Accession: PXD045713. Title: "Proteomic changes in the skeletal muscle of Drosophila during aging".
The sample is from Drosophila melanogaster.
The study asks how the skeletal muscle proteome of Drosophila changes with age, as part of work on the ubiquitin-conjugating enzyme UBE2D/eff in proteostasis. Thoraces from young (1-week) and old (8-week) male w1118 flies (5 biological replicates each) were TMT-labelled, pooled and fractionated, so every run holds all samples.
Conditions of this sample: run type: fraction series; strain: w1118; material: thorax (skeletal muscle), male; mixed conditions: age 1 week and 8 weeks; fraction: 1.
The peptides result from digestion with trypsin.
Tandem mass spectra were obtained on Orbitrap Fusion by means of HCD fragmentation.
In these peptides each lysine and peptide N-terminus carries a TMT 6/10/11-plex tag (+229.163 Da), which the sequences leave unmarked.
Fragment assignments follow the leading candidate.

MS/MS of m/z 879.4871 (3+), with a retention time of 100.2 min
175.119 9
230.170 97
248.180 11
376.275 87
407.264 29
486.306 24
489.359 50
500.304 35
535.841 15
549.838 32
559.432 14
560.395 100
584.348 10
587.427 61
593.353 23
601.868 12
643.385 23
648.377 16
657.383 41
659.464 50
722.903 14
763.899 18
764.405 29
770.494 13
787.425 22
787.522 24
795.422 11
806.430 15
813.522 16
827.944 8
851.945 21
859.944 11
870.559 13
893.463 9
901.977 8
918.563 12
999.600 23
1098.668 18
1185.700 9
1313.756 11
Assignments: 376.275 (y1 +K), 489.359 (y2 +L), 560.395 (y3 +A), 659.464 (y4 +V), 787.522 (y5 +Q), 918.563 (y6 +M), 587.427 (b1 +K), 813.522 (b3 +PE), 407.264 (b3^2), 999.600 (b4 +W), 500.304 (b4^2), 1098.668 (b5 +V), 549.838 (b5^2), 1185.700 (b6 +S), 593.353 (b6^2), 1313.756 (b7 +Q), 657.383 (b7^2), 795.422 (b9^2 +M[Oxidation]E), 859.944 (b10^2 +E), 770.494 (y5-17), 584.348 (b6-18^2), 648.377 (b7-18^2), 559.432 (a1), 230.170 (intact tag)
Sequences that fit:
1. KPEWVSQM[Oxidation]EEMQVALK (confidence 65%)
2. KPEWVSQMEEM[Oxidation]QVALK (confidence 30%)
Positional isomers that this scan does not fully resolve.
Protein match: Titin (sls, Q9I7U4)
Organism: Drosophila melanogaster
Measured neutral mass: 2635.439 Da